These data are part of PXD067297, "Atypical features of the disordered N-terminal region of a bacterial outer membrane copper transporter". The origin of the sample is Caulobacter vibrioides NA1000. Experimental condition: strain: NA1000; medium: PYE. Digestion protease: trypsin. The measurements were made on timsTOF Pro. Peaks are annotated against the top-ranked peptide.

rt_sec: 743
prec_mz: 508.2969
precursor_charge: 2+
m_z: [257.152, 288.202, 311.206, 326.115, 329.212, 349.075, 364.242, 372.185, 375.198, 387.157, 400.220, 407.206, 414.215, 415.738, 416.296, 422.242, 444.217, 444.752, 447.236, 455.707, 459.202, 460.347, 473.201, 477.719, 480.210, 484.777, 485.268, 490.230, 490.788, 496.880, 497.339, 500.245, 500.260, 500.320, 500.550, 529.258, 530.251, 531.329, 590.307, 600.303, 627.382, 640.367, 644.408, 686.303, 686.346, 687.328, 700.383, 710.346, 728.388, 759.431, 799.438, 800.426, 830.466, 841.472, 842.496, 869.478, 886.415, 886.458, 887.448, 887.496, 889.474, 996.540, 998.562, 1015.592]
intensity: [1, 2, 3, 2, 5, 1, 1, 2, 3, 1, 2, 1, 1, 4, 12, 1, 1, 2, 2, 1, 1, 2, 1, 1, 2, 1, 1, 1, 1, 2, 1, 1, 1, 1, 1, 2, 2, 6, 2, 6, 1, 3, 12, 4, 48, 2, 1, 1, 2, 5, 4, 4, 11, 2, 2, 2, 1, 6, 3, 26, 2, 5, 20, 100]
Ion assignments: 288.202 y2 +LR; 416.296 y3 +K; 531.329 y4 +D; 644.408 y5 +I; 759.431 y6 +D; 830.466 y7 +A; 415.738 y7^2; 887.496 y8 +G; 372.185 b4; 485.268 b5 +I; 600.303 b6 +D; 728.388 b7 +K; 841.472 b8 +L; 627.382 y5-17; 869.478 y8-18
Candidate: KGADIDKLR [99%]
Modified residues: none
Calculated monoisotopic mass: 1014.5822 Da
Explained intensity: 27%
Bonds covered: 8 of 8
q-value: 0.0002
Organism: Caulobacter vibrioides
Observed mass: 1014.579 Da